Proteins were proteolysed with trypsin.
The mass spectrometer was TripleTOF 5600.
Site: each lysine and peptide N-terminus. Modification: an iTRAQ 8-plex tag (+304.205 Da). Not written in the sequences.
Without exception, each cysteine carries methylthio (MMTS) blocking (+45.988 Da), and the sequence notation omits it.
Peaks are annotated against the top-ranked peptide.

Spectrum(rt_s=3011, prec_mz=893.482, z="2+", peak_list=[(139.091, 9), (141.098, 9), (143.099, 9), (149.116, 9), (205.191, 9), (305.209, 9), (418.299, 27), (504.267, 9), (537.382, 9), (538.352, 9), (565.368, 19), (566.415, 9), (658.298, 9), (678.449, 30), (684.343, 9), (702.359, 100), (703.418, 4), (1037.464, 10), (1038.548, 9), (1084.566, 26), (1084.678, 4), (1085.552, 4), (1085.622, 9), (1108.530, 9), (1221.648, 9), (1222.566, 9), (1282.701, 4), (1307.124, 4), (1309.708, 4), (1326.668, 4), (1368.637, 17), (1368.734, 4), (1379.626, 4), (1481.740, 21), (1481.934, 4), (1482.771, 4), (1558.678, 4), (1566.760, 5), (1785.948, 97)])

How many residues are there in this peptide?
It contains 13 residues.

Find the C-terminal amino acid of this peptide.
Arginine, symbol R.

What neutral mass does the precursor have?
First m/z − 1.00728, then × 2: 1784.949 Da.

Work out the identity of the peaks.
  418.30 b1
  504.27 y4
  565.37 b2
  678.45 b3
  684.34 y6-H2O
  702.36 y6
  1037.46 y9
  1108.53 y10
  1282.70 b9
  1785.95 precursor

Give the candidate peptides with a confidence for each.
  LFLAGYDPTPTMR, very strong

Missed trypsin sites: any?
No missed sites.

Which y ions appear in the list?
y4, y6, y9 and y10.